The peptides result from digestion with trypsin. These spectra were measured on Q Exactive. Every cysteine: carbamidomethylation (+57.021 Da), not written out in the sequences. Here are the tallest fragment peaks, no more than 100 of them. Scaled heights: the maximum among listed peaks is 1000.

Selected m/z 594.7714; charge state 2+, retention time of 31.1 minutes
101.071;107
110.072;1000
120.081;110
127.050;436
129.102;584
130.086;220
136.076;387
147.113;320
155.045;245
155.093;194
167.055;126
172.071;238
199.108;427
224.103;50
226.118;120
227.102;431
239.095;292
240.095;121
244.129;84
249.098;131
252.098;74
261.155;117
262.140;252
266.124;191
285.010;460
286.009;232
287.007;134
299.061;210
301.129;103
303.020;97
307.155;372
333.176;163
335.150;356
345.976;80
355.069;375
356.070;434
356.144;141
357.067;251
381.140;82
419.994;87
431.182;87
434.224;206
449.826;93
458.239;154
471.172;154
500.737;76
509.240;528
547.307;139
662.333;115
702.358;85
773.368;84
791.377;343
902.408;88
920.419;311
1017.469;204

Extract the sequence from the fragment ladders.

The precursor, m/z 594.7714 with charge state 2+, has neutral mass 1187.528 Da.

Reading the y ions from the C-terminus, with water plus a proton (19.018) as the start:
y1 147.113: +128.095 = K
y2 262.140: +115.027 = D
y3 333.176: +71.036 = A
y4 434.224: +101.048 = T
y5 547.307: +113.083 = L/I
y6 662.333: +115.026 = D
y7 791.377: +129.044 = E
y8 920.419: +129.042 = E
y9 1017.469: +97.050 = P
Remaining mass between the last y ion and MH+: 171.07 = a gap that could be G + N

From these steps alone: {171.07}PEEDLTADK. L = Leu or Ile.

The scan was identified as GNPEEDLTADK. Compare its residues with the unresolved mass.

GN accounts for the 171.07 gap (calc. 171.064).
The whole peptide comes to 1187.531 Da, against 1187.528 measured.

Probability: 99%
Labelled peaks: 147.113 -> y1; 262.140 -> y2; 333.176 -> y3; 434.224 -> y4; 547.307 -> y5; 662.333 -> y6; 791.377 -> y7; 920.419 -> y8; 1017.469 -> y9; 509.240 -> y9++; 172.071 -> b2; 129.102 -> y1-H2O; 130.086 -> y1-NH3; 244.129 -> y2-H2O; 773.368 -> y7-H2O; 902.408 -> y8-H2O; 155.045 -> b2-NH3; 252.098 -> b3-NH3; 381.140 -> b4-NH3; 356.144 -> internal PEE; 471.172 -> internal PEED